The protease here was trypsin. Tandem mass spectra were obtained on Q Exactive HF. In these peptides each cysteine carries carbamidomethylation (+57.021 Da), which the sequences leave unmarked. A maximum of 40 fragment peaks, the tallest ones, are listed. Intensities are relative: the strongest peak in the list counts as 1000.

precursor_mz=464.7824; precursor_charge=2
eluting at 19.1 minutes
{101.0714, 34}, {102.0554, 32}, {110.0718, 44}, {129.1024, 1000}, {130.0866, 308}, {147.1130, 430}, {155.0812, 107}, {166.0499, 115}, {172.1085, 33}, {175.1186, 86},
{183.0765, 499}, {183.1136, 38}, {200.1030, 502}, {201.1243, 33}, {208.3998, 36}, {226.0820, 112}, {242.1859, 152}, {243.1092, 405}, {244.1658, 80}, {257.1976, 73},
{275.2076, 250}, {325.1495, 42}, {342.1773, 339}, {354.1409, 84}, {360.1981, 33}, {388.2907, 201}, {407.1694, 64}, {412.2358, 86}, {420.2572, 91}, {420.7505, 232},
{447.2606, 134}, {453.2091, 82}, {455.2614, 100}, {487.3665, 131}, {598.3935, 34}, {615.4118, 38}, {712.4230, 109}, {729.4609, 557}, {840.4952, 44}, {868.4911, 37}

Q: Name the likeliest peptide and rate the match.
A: {"AQNQVLKK": "high, 99%"}

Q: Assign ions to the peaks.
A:
ion	m/z
y1-H2O	129.1024
y6	729.4609
b2	200.1030
b2-NH3	183.0765
y1	147.1130
internal-QN	243.1092
internal-NQV	342.1773
y1-NH3	130.0866
y2	275.2076
y7-NH3++	420.7505
y3	388.2907
internal-LK	242.1859
y4	487.3665
internal-NQVL	455.2614
y2-H2O	257.1976
y7-NH3	840.4952
y5	615.4118
y5-NH3	598.3935
imm Q	101.0714
a2	172.1085

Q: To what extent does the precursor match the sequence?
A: Theory gives m/z 464.7824; the error is then +0.1 ppm.

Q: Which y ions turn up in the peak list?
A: y1, y2, y3, y4, y5 and y6.